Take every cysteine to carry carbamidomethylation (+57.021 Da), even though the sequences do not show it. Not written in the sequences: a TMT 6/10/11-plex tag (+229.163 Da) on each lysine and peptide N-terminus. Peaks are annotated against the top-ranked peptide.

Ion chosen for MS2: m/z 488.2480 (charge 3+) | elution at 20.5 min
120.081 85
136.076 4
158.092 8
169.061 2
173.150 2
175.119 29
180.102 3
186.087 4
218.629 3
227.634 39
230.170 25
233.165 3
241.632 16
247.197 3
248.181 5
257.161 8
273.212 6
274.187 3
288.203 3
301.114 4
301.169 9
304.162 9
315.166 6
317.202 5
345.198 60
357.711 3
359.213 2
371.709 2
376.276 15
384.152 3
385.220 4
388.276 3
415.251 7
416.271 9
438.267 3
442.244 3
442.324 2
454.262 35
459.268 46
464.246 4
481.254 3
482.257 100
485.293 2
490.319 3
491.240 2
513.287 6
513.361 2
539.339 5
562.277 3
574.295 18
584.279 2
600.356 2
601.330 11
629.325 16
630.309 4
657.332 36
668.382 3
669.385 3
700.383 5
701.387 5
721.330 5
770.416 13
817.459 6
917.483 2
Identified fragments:
m/z 120.081: immonium F
m/z 158.092: y1-NH3+
m/z 175.119: y1+
m/z 186.087: int(GQ)
m/z 230.170: tag ion
m/z 241.632: b2++
m/z 257.161: y2-NH3+
m/z 274.187: y2+
m/z 301.114: int(DGQ)
m/z 315.166: b3++
m/z 317.202: a1+
m/z 345.198: b1+
m/z 371.709: b4++
m/z 385.220: y3-NH3+
m/z 442.244: y4-NH3+
m/z 454.262: a2+
m/z 459.268: y4+
m/z 464.246: b2-H2O+
m/z 482.257: b2+
m/z 491.240: y8++
m/z 574.295: y5+
m/z 601.330: a3+
m/z 629.325: b3+
m/z 657.332: y6-CH4SO+
m/z 721.330: y6+
m/z 770.416: y7-CH4SO+
m/z 917.483: y8-CH4SO+
Best match: DHFLM[Oxidation]DGQVR
Reliability: confident
Mods: oxidation on M5
Calculated mass: 1461.7237 Da
Precursor error: -1.1 ppm
Explained intensity: 74%
Cleavages seen: 8 of 9
Measured neutral mass: 1461.722 Da

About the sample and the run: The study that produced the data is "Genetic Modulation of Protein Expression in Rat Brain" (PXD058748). Biological source: Rattus norvegicus. Experimental condition: material: whole brain. Protease for the digest: trypsin. Instrument: Orbitrap Fusion (fragmentation by HCD).